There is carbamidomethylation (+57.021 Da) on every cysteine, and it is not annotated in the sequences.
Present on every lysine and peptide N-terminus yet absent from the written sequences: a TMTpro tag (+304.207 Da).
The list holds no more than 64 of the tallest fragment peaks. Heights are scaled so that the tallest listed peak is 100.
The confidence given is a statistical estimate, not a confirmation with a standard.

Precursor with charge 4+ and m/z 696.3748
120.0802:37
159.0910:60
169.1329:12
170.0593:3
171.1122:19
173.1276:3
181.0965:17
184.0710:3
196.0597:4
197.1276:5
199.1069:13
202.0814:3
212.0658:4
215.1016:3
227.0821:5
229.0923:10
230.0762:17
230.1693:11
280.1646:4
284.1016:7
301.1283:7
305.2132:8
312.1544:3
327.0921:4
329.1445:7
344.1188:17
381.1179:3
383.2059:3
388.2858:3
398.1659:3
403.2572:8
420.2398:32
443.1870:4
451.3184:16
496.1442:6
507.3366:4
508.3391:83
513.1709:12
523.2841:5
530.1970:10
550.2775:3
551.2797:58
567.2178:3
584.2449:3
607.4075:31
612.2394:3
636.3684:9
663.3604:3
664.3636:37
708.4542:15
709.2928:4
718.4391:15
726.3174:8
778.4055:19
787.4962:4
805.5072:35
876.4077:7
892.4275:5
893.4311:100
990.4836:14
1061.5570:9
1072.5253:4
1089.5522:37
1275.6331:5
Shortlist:
- DMINDPVWNNDVFLPTVGK | near certain
Modified residues: only the fixed ones | Chemical formula: C114[13C]14H198N26[15N]4O36S | Calculated monoisotopic mass: 2781.4657 Da | Mass error: +1.6 ppm | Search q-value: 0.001 | Stretches of unproven order: N9-L14
Explained peaks: 120.0802 imm(F); 159.0910 imm(W); 169.1329 internal-PV-CO; 171.1122 internal-PT-CO; 181.0965 internal-PT-H2O; 197.1276 internal-PV; 199.1069 internal-PT; 202.0814 internal-ND-CO; 215.1016 internal-DV; 229.0923 internal-NN; 230.0762 internal-ND; 301.1283 internal-WN; 305.2132 intact tag; 312.1544 internal-DPV; 329.1445 internal-NDV; 344.1188 internal-NND; 383.2059 internal-PVW; 403.2572 y5++; 420.2398 b1; 443.1870 internal-NNDV; 451.3184 y1; 508.3391 y2; 523.2841 a2; 530.1970 internal-WNND; 551.2797 b2; 607.4075 y3; 636.3684 a3; 664.3636 b3; 708.4542 y4; 726.3174 internal-PVWNND; 778.4055 b4; 787.4962 y5-H2O; 805.5072 y5; 876.4077 b5-NH3; 893.4311 b5; 990.4836 b6; 1061.5570 a7; 1072.5253 b7-NH3; 1089.5522 b7; 1275.6331 b8

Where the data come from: enzyme=trypsin. The spectra were recorded on Orbitrap Exploris 480. These are deconvoluted peaks, so an ion of higher charge, the precursor included, can appear at its 1+ m/z.